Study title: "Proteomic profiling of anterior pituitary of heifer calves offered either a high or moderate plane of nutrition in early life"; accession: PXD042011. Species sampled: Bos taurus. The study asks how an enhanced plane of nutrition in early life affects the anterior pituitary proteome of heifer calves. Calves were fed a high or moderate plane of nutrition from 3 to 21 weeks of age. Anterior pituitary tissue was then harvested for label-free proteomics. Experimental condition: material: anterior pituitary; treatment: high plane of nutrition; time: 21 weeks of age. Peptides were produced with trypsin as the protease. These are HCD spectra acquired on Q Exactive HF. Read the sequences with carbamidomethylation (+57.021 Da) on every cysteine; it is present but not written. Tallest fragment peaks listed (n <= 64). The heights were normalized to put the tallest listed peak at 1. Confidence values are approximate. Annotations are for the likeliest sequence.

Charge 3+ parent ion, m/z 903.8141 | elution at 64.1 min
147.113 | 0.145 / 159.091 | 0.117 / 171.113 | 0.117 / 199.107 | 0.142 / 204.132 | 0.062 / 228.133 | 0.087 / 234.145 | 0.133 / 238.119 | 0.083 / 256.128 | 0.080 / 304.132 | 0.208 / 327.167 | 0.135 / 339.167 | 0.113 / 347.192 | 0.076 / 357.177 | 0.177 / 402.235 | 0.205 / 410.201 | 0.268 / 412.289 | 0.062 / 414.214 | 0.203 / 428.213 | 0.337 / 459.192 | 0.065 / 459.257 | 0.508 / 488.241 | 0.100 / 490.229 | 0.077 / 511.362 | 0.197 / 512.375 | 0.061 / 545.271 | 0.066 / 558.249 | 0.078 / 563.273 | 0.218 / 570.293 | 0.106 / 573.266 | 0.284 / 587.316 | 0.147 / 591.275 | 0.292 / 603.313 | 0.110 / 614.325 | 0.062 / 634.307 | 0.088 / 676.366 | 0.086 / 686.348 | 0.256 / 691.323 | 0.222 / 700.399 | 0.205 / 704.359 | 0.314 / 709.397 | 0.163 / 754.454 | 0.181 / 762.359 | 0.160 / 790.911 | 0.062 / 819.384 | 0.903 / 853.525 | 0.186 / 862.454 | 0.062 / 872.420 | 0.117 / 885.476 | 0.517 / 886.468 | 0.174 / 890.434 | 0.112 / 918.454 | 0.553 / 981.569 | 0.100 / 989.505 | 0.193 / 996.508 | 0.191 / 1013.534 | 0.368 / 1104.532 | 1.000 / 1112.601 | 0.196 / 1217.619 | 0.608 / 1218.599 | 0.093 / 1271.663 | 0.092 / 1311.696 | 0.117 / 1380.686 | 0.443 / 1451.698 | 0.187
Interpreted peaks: [(885.476, "y_9"), (459.257, "y_5"), (1013.534, "y_10"), (700.399, "y_7"), (402.235, "y_4"), (414.214, "internal WVQ"), (511.362, "b_5"), (1112.601, "y_11"), (996.508, "y_10-NH3"), (853.525, "b_8"), (754.454, "b_7"), (587.316, "y_6"), (147.113, "y_1"), (234.145, "y_2"), (159.091, "immonium W"), (1311.696, "b_12"), (570.293, "y_6-NH3"), (981.569, "b_9"), (238.119, "internal PAS-H2O"), (256.128, "internal PAS"), (790.911, "b_15-NH3++"), (412.289, "b_4")]
Candidate: KLGLVGWVQNTDQGTVQGQLQGPASK (almost certain)
Modifications: none; Elemental formula: C118H193N35O38; Theoretical neutral mass: 2708.4246 Da; Precursor error: -1.5 ppm; Share of listed intensity explained: 31%; Protein match: Acylphosphatase-1 (ACYP1, P41500); Protein positions: 35-60; Observed mass: 2708.420 Da